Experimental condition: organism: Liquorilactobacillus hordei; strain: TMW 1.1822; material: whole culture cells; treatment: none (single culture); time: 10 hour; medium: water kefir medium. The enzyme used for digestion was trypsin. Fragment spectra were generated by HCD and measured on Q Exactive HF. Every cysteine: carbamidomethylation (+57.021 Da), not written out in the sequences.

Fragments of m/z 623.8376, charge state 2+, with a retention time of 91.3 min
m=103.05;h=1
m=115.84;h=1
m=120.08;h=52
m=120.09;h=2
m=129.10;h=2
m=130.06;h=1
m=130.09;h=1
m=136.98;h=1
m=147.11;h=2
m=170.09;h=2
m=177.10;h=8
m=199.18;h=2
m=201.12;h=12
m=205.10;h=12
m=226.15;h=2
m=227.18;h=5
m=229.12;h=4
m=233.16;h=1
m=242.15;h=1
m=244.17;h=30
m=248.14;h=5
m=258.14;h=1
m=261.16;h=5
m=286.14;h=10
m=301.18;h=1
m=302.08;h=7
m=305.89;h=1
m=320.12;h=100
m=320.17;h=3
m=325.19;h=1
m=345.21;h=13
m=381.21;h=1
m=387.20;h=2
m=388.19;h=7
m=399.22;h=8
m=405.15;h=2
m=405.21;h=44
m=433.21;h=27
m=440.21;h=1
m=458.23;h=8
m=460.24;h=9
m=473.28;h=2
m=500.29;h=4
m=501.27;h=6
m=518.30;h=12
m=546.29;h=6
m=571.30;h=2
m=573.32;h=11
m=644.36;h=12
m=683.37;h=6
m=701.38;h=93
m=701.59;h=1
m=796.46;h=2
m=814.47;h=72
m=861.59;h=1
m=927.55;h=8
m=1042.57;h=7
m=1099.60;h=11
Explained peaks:
147.11 y1 +K
244.17 y2 +P
345.21 y3 +T
460.24 y4 +D
573.32 y5 +I
644.36 y6 +A
701.38 y7 +G
814.47 y8 +L
927.55 y9 +I
1042.57 y10 +D
1099.60 y11 +G
205.10 b2 +FG
320.12 b3 +D
433.21 b4 +I
546.29 b5 +L
129.10 y1-18
130.09 y1-17
226.15 y2-18
683.37 y7-18
796.46 y8-18
399.22 y8-17^2
177.10 a2
405.21 a4
518.30 a5
199.18 internal IL-28
201.12 internal DI-28
227.18 internal IL
229.12 internal DI
242.15 internal LGA
286.14 internal GDI
120.08 imm F
Likeliest peptide: FGDILGAIDTPK
Confidence: high
Elemental formula: C57H91N13O18 | Calculated monoisotopic mass: 1245.6605 Da | Intensity explained: 89% | Neutral mass: 1245.661 Da | Order not shown by the fragments: none